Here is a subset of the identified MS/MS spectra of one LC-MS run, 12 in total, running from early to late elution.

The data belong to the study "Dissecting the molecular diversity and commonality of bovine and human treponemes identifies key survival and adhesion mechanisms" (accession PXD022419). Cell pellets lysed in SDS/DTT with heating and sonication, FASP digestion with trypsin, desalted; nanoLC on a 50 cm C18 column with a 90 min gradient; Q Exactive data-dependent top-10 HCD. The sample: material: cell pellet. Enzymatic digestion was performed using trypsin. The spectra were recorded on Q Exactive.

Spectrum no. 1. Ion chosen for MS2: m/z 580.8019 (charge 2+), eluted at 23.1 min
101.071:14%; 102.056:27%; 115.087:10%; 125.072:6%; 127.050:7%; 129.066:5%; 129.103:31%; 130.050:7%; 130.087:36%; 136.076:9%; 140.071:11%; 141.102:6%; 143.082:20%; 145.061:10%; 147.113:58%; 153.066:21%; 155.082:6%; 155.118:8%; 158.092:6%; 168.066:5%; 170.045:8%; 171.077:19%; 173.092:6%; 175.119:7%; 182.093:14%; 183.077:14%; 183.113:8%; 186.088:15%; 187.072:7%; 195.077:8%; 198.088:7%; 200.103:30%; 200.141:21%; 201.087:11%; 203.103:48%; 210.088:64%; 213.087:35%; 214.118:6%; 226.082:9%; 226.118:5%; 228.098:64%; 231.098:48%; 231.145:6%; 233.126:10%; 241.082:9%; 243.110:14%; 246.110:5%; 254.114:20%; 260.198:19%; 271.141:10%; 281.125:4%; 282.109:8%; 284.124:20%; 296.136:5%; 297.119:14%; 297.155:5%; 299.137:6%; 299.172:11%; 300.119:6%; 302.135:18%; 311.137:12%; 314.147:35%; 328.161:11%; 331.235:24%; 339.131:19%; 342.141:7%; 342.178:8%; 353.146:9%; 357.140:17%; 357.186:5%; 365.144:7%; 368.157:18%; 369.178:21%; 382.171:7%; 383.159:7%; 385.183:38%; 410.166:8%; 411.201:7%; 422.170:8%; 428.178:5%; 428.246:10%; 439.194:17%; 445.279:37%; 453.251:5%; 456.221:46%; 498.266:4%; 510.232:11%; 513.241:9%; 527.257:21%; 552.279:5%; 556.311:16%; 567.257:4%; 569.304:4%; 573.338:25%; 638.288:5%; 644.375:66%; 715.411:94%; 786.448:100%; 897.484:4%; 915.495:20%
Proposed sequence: GSTEAAAQNAIK
Probability correct: 99%
Calculated mass: 1159.5833 Da; Stretches of unproven order: G1-S2
Peaks accounted for: 147.113 y1 | 260.198 y2 | 331.235 y3 | 445.279 y4 | 573.338 y5 | 644.375 y6 | 715.411 y7 | 786.448 y8 | 915.495 y9 | 145.061 b2 | 246.110 b3 | 129.103 y1-H2O | 130.087 y1-NH3 | 428.246 y4-NH3 | 556.311 y5-NH3 | 897.484 y9-H2O | 127.050 b2-H2O | 228.098 b3-H2O | 357.140 b4-H2O | 428.178 b5-H2O | 214.118 internal AAA | 271.141 internal AAQ | 284.124 internal TEA-H2O | 299.172 internal NAI | 302.135 internal TEA | 314.147 internal AQN | 342.178 internal AAAQ | 385.183 internal AAQN | 101.071 immonium Q | 102.056 immonium E

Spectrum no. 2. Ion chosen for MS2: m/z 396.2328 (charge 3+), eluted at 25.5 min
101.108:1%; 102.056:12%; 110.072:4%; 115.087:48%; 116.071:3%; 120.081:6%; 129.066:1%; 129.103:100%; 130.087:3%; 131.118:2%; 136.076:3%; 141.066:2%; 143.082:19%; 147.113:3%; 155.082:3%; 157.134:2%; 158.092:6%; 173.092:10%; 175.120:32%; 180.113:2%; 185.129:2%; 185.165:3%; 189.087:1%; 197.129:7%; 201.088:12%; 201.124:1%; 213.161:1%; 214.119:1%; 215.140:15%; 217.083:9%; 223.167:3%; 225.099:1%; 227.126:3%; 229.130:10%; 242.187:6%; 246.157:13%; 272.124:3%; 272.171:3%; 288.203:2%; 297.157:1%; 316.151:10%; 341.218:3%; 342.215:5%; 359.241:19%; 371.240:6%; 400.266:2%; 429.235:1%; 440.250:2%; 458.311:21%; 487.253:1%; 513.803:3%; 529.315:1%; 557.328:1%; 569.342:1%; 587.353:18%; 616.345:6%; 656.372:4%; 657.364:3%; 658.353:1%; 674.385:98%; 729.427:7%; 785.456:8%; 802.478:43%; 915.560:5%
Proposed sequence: AAELKSEVIAR
Probability correct: 99%
Calculated mass: 1185.6717 Da; Stretches of unproven order: none
Peaks accounted for: 175.120 y1 | 246.157 y2 | 359.241 y3 | 458.311 y4 | 587.353 y5 | 674.385 y6 | 802.478 y7 | 915.560 y8 | 143.082 b2 | 272.124 b3 | 158.092 y1-NH3 | 229.130 y2-NH3 | 342.215 y3-NH3 | 569.342 y5-H2O | 656.372 y6-H2O | 657.364 y6-NH3 | 785.456 y7-NH3 | 513.803 y9-H2O++ | 115.087 a2 | 157.134 internal IA-CO | 173.092 internal AE-CO | 185.129 internal IA | 185.165 internal VI-CO | 189.087 internal SE-CO | 201.088 internal AE | 213.161 internal VI | 217.083 internal SE | 242.187 internal LK | 316.151 internal SEV | 429.235 internal SEVI | 101.108 immonium K | 102.056 immonium E

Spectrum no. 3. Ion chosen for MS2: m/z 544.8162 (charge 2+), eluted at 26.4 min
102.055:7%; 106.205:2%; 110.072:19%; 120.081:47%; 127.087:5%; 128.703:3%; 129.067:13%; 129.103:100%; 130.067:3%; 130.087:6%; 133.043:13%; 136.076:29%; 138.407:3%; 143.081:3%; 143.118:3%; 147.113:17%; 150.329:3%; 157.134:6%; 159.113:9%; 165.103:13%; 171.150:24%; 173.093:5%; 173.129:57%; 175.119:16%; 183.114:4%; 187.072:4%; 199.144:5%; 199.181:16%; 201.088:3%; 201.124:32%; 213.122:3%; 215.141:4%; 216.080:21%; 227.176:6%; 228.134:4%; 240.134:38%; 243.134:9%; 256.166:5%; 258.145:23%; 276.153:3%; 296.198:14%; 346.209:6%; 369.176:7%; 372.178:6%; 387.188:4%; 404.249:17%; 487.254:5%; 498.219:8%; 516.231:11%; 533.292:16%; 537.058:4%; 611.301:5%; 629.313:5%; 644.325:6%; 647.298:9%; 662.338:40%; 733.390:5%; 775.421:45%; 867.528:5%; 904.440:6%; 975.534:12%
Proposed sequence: LSIIEEKEK
Probability correct: 99%
Calculated mass: 1087.6125 Da; Stretches of unproven order: none
Peaks accounted for: 147.113 y1 | 276.153 y2 | 404.249 y3 | 533.292 y4 | 662.338 y5 | 775.421 y6 | 975.534 y8 | 201.124 b2 | 129.103 y1-H2O | 130.087 y1-NH3 | 258.145 y2-H2O | 644.325 y5-H2O | 183.114 b2-H2O | 296.198 b3-H2O | 173.129 a2 | 369.176 internal EEK-H2O | 372.178 internal IEE | 387.188 internal EEK | 516.231 internal EEKE | 102.055 immonium E

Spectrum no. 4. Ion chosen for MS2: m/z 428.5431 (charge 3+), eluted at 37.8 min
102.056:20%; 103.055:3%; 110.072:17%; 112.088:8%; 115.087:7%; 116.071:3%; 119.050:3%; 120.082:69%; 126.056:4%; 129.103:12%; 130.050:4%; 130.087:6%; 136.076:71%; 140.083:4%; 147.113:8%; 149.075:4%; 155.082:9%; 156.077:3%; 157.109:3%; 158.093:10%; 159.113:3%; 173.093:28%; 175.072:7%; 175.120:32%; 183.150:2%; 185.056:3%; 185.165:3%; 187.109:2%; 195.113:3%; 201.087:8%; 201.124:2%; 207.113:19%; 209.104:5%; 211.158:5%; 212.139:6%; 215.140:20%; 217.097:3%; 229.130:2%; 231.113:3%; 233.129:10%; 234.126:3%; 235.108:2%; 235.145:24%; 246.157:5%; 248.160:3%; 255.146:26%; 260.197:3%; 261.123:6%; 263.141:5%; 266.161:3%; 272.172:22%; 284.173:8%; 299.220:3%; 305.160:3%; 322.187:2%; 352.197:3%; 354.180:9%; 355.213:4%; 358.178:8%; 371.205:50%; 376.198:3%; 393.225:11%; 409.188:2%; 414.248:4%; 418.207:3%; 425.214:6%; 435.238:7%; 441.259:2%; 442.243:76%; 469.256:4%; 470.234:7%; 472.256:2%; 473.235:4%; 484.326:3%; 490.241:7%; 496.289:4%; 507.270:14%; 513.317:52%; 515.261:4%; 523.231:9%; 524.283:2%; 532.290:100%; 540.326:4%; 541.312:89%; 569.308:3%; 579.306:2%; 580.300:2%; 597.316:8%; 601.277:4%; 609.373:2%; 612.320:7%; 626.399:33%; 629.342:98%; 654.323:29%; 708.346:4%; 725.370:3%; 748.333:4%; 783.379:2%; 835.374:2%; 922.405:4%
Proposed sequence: VYVSSFMDAHK
Probability correct: 99%
Calculated mass: 1282.6016 Da; Stretches of unproven order: V1-Y2
Peaks accounted for: 147.113 y1 | 284.173 y2 | 355.213 y3 | 470.234 y4 | 601.277 y5 | 748.333 y6 | 835.374 y7 | 922.405 y8 | 263.141 b2 | 129.103 y1-H2O | 130.087 y1-NH3 | 266.161 y2-H2O | 409.188 y7-H2O++ | 235.145 a2 | 110.072 immonium H | 120.082 immonium F | 136.076 immonium Y

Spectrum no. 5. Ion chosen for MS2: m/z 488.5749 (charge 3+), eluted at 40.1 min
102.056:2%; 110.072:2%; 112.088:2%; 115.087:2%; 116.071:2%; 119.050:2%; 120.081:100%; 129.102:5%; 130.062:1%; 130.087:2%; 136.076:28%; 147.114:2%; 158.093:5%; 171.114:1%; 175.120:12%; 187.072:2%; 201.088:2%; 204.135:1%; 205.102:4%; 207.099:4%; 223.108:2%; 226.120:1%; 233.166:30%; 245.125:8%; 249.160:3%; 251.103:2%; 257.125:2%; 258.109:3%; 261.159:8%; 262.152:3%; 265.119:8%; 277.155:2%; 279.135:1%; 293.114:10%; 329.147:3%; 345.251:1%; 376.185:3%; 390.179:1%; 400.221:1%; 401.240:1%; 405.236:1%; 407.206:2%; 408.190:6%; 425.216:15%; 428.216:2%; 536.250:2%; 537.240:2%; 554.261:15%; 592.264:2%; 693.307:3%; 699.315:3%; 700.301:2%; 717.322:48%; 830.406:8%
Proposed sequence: AGEAVIMVTSEDGGK
Probability correct: 90%
Calculated mass: 1462.6974 Da; Stretches of unproven order: A1-E3, I6-V8, S10-E11
Peaks accounted for: 147.114 y1 | 204.135 y2 | 261.159 y3 | 376.185 y4 | 592.264 y6 | 693.307 y7 | 258.109 b3 | 329.147 b4 | 428.216 b5 | 129.102 y1-H2O | 130.087 y1-NH3 | 400.221 a5 | 102.056 immonium E

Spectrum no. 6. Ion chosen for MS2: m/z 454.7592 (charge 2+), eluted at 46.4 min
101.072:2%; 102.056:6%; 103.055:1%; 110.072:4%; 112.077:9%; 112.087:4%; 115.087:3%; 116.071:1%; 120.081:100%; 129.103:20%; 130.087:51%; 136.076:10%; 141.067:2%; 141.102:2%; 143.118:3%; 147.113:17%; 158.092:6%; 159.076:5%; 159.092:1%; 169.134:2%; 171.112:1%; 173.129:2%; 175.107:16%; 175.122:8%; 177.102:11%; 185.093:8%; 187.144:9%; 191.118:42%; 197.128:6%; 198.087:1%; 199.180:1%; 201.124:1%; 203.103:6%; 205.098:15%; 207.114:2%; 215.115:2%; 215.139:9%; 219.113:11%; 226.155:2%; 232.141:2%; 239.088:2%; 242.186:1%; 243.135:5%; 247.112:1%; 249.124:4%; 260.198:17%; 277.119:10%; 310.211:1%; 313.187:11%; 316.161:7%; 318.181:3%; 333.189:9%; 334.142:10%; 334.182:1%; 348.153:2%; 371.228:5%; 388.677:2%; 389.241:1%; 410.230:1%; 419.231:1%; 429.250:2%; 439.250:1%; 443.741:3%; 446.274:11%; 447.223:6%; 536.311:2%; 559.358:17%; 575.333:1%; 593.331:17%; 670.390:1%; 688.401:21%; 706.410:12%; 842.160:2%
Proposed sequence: TTLGFELK
Probability correct: 99%
Calculated mass: 907.5015 Da; Stretches of unproven order: none
Peaks accounted for: 147.113 y1 | 260.198 y2 | 389.241 y3 | 536.311 y4 | 593.331 y5 | 706.410 y6 | 203.103 b2 | 129.103 y1-H2O | 130.087 y1-NH3 | 242.186 y2-H2O | 371.228 y3-H2O | 688.401 y6-H2O | 185.093 b2-H2O | 175.107 a2 | 143.118 internal LG-CO | 171.112 internal LG | 177.102 internal GF-CO | 187.144 internal TL-CO | 197.128 internal TL-H2O | 205.098 internal GF | 215.139 internal TL | 243.135 internal EL | 249.124 internal FE-CO | 277.119 internal FE | 318.181 internal LGF | 334.142 internal GFE | 419.231 internal TLGF | 447.223 internal LGFE | 102.056 immonium E | 120.081 immonium F

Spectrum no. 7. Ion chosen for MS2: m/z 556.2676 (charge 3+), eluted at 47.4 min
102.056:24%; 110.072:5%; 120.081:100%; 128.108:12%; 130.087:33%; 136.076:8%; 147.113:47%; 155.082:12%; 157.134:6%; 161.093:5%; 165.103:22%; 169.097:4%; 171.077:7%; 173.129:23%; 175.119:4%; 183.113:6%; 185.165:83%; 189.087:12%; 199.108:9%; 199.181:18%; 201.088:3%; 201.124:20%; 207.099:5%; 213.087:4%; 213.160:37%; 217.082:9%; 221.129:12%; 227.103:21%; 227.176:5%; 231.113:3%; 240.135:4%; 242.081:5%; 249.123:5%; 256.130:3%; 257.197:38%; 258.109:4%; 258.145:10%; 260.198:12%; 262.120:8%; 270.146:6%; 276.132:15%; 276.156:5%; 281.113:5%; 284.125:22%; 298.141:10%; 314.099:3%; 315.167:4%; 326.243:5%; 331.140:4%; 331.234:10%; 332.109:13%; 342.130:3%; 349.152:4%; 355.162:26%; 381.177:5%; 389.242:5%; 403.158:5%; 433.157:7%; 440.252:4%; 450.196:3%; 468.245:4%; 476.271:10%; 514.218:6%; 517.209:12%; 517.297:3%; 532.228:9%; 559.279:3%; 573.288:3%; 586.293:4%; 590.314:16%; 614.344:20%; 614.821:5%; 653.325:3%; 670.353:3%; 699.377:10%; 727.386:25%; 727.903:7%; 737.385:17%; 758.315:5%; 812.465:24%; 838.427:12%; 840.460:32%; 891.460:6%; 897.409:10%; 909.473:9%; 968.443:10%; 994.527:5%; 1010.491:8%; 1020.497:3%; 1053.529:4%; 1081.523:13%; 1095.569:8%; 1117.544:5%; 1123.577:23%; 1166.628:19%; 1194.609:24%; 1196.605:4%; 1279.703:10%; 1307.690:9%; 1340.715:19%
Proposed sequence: VTSEDPEATFNSLEK
Probability correct: 99%
Calculated mass: 1665.7734 Da; Stretches of unproven order: V1-T2, S3-D5, P6-E7
Peaks accounted for: 147.113 y1 | 276.156 y2 | 389.242 y3 | 476.271 y4 | 590.314 y5 | 737.385 y6 | 838.427 y7 | 909.473 y8 | 201.124 b2 | 532.228 b5 | 758.315 b7 | 130.087 y1-NH3 | 258.145 y2-H2O | 573.288 y5-NH3 | 891.460 y8-H2O | 1020.497 y9-H2O | 1117.544 y10-H2O | 559.279 y10-H2O++ | 183.113 b2-H2O | 270.146 b3-H2O | 514.218 b5-H2O | 173.129 a2 | 298.141 internal PEA | 314.099 internal SED-H2O | 315.167 internal NSL | 331.140 internal FNS-H2O | 332.109 internal SED | 342.130 internal EDP | 349.152 internal FNS | 433.157 internal TSED | 102.056 immonium E | 120.081 immonium F
Another precursor seems to contribute: VIIIGDRDGIPGEAIK, 3+, precursor 555.99. Ions: 213.160 b2 | 260.198 y2 | 326.243 b3 | 331.234 y3 | 517.297 y5 | 1340.715 y13

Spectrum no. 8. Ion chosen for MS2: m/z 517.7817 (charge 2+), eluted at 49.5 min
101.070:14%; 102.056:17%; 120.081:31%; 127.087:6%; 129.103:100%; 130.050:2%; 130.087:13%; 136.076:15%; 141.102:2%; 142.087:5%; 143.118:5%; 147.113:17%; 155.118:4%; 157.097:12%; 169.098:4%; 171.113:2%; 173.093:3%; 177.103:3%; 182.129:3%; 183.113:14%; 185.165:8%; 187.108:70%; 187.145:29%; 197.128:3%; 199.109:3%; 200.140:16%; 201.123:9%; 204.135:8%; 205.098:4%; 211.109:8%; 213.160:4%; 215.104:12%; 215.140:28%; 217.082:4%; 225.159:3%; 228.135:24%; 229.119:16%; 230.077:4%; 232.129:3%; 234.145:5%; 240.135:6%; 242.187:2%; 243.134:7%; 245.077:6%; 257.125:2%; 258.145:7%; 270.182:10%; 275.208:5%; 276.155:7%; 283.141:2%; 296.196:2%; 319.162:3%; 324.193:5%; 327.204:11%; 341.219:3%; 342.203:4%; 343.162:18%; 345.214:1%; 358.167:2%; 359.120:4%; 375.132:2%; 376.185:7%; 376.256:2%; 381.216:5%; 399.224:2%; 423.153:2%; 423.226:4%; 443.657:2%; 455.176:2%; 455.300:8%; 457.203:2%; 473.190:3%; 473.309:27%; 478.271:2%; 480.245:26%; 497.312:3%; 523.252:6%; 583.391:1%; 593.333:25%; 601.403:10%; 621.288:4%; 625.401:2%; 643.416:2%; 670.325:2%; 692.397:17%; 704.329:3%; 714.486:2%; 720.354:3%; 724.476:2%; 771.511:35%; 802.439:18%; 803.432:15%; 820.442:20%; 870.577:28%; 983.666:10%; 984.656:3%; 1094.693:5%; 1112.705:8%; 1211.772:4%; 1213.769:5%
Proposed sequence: DVQVLGFEK
Probability correct: 99%
Calculated mass: 1033.5444 Da; Stretches of unproven order: D1-V2
Peaks accounted for: 147.113 y1 | 276.155 y2 | 423.226 y3 | 480.245 y4 | 593.333 y5 | 692.397 y6 | 215.104 b2 | 343.162 b3 | 129.103 y1-H2O | 130.087 y1-NH3 | 258.145 y2-H2O | 802.439 y7-H2O | 803.432 y7-NH3 | 187.108 a2 | 270.182 internal VLG | 327.204 internal VQV | 341.219 internal QVL | 101.070 immonium Q | 102.056 immonium E | 120.081 immonium F

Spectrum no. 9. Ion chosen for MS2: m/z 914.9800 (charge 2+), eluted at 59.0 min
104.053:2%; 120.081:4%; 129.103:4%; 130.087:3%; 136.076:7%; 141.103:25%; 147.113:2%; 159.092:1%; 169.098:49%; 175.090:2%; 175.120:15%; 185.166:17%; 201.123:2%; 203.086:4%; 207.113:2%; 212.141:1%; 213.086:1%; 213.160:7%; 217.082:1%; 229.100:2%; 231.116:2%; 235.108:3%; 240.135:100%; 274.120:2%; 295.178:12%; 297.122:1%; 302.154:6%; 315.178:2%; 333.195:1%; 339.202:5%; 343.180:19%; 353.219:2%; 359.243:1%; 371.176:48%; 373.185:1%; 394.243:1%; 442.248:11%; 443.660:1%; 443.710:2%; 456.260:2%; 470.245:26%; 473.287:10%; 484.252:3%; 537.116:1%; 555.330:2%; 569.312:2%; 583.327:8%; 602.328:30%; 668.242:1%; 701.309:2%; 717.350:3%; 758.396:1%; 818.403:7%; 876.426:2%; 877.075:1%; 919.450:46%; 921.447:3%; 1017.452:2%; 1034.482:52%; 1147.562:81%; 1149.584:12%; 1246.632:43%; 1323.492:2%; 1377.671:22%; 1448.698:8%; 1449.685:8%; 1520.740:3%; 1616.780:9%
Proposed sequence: IVPAAMVIDTTDENALR
Probability correct: 99%
Calculated mass: 1827.9400 Da; Stretches of unproven order: I1-V2, P3-A4, A15-L16
Peaks accounted for: 175.120 y1 | 359.243 y3 | 473.287 y4 | 602.328 y5 | 717.350 y6 | 818.403 y7 | 919.450 y8 | 1034.482 y9 | 1147.562 y10 | 1246.632 y11 | 1377.671 y12 | 1448.698 y13 | 1616.780 y15 | 213.160 b2 | 583.327 b6 | 456.260 y4-NH3 | 1017.452 y9-NH3 | 185.166 a2 | 555.330 a6 | 141.103 internal PA-CO | 169.098 internal PA | 175.090 internal AM-CO | 203.086 internal AM | 217.082 internal DT | 231.116 internal MV | 240.135 internal PAA | 302.154 internal AMV | 339.202 internal VPAA | 371.176 internal PAAM | 470.245 internal PAAMV | 104.053 immonium M

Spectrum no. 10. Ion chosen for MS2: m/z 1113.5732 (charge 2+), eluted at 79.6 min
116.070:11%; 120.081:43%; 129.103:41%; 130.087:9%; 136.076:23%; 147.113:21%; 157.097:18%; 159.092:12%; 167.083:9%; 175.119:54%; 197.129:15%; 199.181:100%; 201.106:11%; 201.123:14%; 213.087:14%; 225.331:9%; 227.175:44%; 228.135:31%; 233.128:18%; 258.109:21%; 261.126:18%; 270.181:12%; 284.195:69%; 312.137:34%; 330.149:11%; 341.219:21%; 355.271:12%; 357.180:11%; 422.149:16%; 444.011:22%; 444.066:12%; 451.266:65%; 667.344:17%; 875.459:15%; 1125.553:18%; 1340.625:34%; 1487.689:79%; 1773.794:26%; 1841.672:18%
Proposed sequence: IIGVAADVFSQESELTDYLR
Probability correct: 90%
Calculated mass: 2225.1216 Da; Stretches of unproven order: V4-V8, S10-Q11, E12-L15, T16-D17, Y18-L19
Peaks accounted for: 175.119 y1 | 451.266 y3 | 667.344 y5 | 1125.553 y9 | 1340.625 y11 | 1487.689 y12 | 227.175 b2 | 284.195 b3 | 199.181 a2 | 129.103 internal GV-CO | 157.097 internal GV | 228.135 internal GVA | 258.109 internal QE | 270.181 internal IGV | 341.219 internal IGVA | 120.081 immonium F | 136.076 immonium Y

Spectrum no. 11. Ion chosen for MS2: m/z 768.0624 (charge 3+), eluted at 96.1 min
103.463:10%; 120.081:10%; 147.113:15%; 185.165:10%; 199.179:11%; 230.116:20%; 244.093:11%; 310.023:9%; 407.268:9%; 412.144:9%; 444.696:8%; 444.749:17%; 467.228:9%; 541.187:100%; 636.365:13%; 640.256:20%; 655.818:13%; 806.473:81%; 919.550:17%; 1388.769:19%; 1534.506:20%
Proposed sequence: [Gln->pyro-Glu]-QGENEVLIDC[Carbamidomethyl]ELIGITQFIK
Probability correct: 90%
Calculated mass: 2301.1562 Da; Stretches of unproven order: Q1-N4, L7-L12, G14-I15, T16-Q17, F18-I19
Peaks accounted for: 147.113 y1 | 407.268 y3 | 636.365 y5 | 806.473 y7 | 919.550 y8 | 412.144 b4 | 541.187 b5 | 640.256 b6 | 244.093 internal EN | 120.081 immonium F

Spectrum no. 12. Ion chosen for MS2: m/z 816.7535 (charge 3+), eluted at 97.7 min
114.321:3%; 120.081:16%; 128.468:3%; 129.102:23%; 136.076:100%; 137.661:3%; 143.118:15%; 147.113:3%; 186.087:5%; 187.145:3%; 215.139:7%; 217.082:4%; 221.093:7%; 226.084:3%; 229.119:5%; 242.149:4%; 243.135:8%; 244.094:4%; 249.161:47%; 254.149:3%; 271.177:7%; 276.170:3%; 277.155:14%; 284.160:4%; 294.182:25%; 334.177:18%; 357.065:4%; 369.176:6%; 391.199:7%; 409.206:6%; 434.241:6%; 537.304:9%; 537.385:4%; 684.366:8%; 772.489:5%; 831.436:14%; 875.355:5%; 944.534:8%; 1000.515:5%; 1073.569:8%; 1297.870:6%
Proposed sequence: LYGAGIDTLENEVEIFFKDFK
Probability correct: 99%
Calculated mass: 2447.2260 Da; Stretches of unproven order: L1-Y2, A4-V13
Peaks accounted for: 147.113 y1 | 294.182 y2 | 409.206 y3 | 537.304 y4 | 684.366 y5 | 831.436 y6 | 944.534 y7 | 1073.569 y8 | 277.155 b2 | 334.177 b3 | 129.102 y1-H2O | 276.170 y2-H2O | 391.199 y3-H2O | 249.161 a2 | 186.087 internal GAG | 187.145 internal TL-CO | 215.139 internal TL | 217.082 internal DT | 221.093 internal YG | 226.084 internal EN-H2O | 229.119 internal ID | 242.149 internal AGI | 243.135 internal LE | 244.094 internal EN | 120.081 immonium F | 136.076 immonium Y